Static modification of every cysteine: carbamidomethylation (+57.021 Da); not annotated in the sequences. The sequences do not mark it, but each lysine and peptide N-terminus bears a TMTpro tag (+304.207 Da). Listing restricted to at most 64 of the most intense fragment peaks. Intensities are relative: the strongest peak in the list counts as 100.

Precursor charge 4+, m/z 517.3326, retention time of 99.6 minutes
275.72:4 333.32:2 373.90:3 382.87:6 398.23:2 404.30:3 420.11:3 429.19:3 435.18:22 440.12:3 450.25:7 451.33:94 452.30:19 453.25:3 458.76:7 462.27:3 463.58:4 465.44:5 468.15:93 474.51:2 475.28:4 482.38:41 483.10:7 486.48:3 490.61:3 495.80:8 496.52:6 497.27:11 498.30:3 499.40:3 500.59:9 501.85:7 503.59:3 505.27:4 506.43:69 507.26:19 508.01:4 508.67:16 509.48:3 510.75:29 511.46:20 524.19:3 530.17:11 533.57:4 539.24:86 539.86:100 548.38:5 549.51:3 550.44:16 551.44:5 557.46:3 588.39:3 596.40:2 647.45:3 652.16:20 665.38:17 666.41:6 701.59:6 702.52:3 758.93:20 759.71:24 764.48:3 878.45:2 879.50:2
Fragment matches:
451.33: y1
550.44: y2
665.38: y3
764.48: y4
495.80: y6 2+
404.30: b1
475.28: b2
588.39: b3
510.75: b4 2+
539.86: b5 2+
652.16: b7 2+
758.93: b9 2+
647.45: y3-H2O
452.30: y1 iso1
551.44: y2 iso1
666.41: y3 iso1
Top hit: VALKGPQVDVK (confidence 99%)
Modified residues: only the fixed ones | Formula: C76[13C]21H167N17[15N]6O24 | Calculated monoisotopic mass: 2065.3081 Da | Precursor error: -3.3 ppm | Intensity explained: 38% | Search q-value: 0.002

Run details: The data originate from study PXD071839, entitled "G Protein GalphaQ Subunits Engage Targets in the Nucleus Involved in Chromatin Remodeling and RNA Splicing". The biological material was derived from Homo sapiens. Conditions of this sample: strain: HEK293A; material: cells; extract: streptavidin pulldown of biotinylated proteins; multiplexed conditions: Galphaq(Q209L)-TurboID, Galphaq(wild type)-TurboID, TurboID-CaaX control. Proteins were proteolysed with trypsin. How were the spectra acquired? On Orbitrap Fusion, using CID. Fragment m/z values are accurate only to about 0.5.